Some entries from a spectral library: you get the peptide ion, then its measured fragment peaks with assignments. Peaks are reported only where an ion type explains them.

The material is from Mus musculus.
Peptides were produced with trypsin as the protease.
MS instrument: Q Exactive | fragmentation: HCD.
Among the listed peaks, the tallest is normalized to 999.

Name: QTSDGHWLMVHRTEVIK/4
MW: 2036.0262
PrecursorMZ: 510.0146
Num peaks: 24
147.113 909 y1
159.092 702 imm. W
195.089 187 internal-GH
213.087 193 b2-NH3
260.198 289 y2
304.625 241 b6-H2O++
397.667 169 b7-H2O++
441.763 179 y7++
471.185 241 b5-H2O
491.296 251 y8++
505.513 760 prec-H2O++++
505.763 651 prec-NH3++++
516.955 177 y12+++
517.288 207 y12+++ 13C
535.963 558 y13+++
556.820 431 y9++
574.305 388 y14+++
603.316 999 y15+++
608.244 259 b6-H2O
613.361 613 y10++
706.401 858 y11++
830.892 154 b14-H2O++
880.424 165 b15-H2O++
880.919 239 b15-NH3++
Probability correct: 0.99

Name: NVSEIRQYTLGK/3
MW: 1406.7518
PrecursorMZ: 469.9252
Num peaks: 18
102.056 81 imm. E
129.103 392 y1-H2O
130.087 199 y1-NH3
136.076 116 imm. Y
147.113 274 y1
186.124 955 a2
187.108 75 y2-NH3
204.135 429 y2
214.119 122 b2
317.219 105 y3
418.268 92 y4
433.251 111 y7++
489.791 265 y8++
545.309 87 y9-H2O++
554.314 105 y9++
588.821 74 y10-H2O++
597.829 999 y10++
647.362 88 y11++
Probability correct: 0.99

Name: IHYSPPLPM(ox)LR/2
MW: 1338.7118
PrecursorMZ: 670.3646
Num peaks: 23
104.054 53 imm. M
110.072 471 imm. H
136.076 256 imm. Y
175.119 102 y1
223.156 139 a2
251.151 999 b2
301.130 134 internal-HY
388.162 45 internal-HYS
414.214 593 b3
420.242 99 y7++
501.248 232 b4
581.822 45 y10-CH4SO++
604.812 40 y10-H2O++
613.819 200 y10++
638.361 33 prec-CH4SO++
661.354 41 prec-H2O++
742.425 51 y6
775.488 235 y7-CH4SO
839.483 503 y7
862.519 260 y8-CH4SO
926.519 459 y8
1025.585 369 y9-CH4SO
1089.579 606 y9
Probability correct: 0.99

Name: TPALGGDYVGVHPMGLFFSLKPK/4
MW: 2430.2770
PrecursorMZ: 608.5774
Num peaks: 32
169.098 84 internal-PA
171.113 324 a2
185.129 66 internal-AL
199.108 449 b2
226.156 212 y2-H2O
242.186 130 internal-LK
244.166 647 y2
252.134 126 b3-H2O
270.145 724 b3
282.183 130 internal-PAL
294.157 159 internal-GVH
355.235 222 y3-NH3
360.226 299 y6++
372.262 239 y3
383.231 249 b4
433.761 75 y7++
485.348 202 y4
572.379 999 y5
584.291 148 b12++
612.298 205 b7
632.862 176 y11++
692.381 87 y12-H2O++
701.390 86 y12++
719.450 621 y6
726.852 437 b15++
775.367 165 b8
779.435 511 y14++
783.396 509 b16++
828.972 181 y15++
856.929 204 b17++
1025.033 343 y19++
1264.724 242 y11
Probability correct: 0.99

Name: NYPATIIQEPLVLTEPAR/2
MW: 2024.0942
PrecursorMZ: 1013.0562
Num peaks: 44
141.103 35 internal-PA-CO
169.097 99 internal-PA
175.120 31 y1
242.150 34 internal-IQ
250.119 305 a2
252.135 230 internal-PAT-H2O
270.145 268 internal-PAT
278.114 133 b2
343.209 229 y3
355.234 116 internal-IIQ
375.167 134 b3
383.229 266 internal-PATI
429.176 32 b4-NH3
446.201 32 b4
472.253 52 y4
496.314 174 internal-PATII
529.240 90 b5-H2O
530.228 67 b5-NH3
547.251 76 b5
573.300 120 y5
624.375 93 internal-PATIIQ
632.343 38 a6
642.325 211 b6-H2O
660.335 125 b6
686.384 250 y6
755.413 38 b7-H2O
756.401 33 b7-NH3
773.420 77 b7
785.457 61 y7
865.501 122 y16-H2O++
874.503 441 y16++
901.487 28 b8
956.030 48 y17++
995.591 991 y9
1030.525 64 b9
1124.633 467 y10
1234.685 42 y11-H2O
1235.667 121 y11-NH3
1252.693 728 y11
1365.777 999 y12
1478.860 267 y13
1579.911 178 y14
1650.945 70 y15
1748.002 203 y16
Probability correct: 0.99